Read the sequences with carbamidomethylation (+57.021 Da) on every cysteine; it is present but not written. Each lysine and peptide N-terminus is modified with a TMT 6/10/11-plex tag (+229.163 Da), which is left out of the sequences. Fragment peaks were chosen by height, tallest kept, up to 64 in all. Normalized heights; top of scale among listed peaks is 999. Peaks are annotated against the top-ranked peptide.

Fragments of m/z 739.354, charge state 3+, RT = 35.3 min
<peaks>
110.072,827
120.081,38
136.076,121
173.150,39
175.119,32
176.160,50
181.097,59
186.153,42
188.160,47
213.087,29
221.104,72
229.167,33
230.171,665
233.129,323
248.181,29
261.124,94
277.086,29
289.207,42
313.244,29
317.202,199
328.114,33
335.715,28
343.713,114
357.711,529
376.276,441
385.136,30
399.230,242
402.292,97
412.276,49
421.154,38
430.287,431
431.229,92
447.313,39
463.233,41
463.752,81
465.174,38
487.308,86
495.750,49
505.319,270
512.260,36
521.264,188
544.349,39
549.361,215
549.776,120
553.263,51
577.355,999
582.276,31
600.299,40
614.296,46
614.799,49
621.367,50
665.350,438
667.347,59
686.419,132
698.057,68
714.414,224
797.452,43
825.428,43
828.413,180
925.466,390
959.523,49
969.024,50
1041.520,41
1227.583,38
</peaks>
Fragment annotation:
b(3)	577.355
Imm-H	110.072
tag ion	230.171
b(4)++	357.711
y(1)	376.276
y(3)	665.350
b(2)	430.287
y(5)	925.466
internal-PY-CO	233.129
y(2)	505.319
b(4)	714.414
a(3)	549.361
b(1)	317.202
y(4)	828.413
a(4)	686.419
Imm-Y	136.076
a(2)	402.292
internal-PY	261.124
b(5)++	431.229
y(2)-H2O	487.308
b(7)++	553.263
b(2)-H2O	412.276
b(6)++	495.750
b(5)-CH4SO	797.452
a(1)	289.207
y(5)++	463.233
b(7)-CH4SO	1041.520
Imm-F	120.081
internal-PYC	421.154
b(9)-CH4SO	1227.583
internal-M(ox)E	277.086
Best candidate: SLFHM(ox)EDGEPYCEK
Estimated confidence: 99%
Other candidates: none in contention
Mods: oxidation on M5
Elemental formula: C91[13C]8H148N20[15N]2O31S2
Theoretical neutral mass: 2215.0331 Da
Share of listed intensity explained: 79%
Bonds covered: 12 of 13
From protein: LIM domain-binding protein 3 (Ldb3, Q9JKS4)
Location: 642-655
Termini: one end was not made by the enzyme
Residues whose order the peaks leave open: G8-E9

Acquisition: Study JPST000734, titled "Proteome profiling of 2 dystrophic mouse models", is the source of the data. Species: Mus musculus. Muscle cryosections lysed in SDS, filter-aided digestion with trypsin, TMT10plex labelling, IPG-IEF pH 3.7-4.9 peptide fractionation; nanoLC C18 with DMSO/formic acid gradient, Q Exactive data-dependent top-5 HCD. Conditions of this sample: strain: C57BL/6 background; material: tibialis anterior muscle; health: mixed: healthy and Duchenne muscular dystrophy models; time: 80 weeks of age; multiplexed genotypes: wild type, mdx, mdx52 (3 mice each); fraction: IEF fraction 46. Protease for the digest: trypsin. These are HCD spectra acquired on Q Exactive.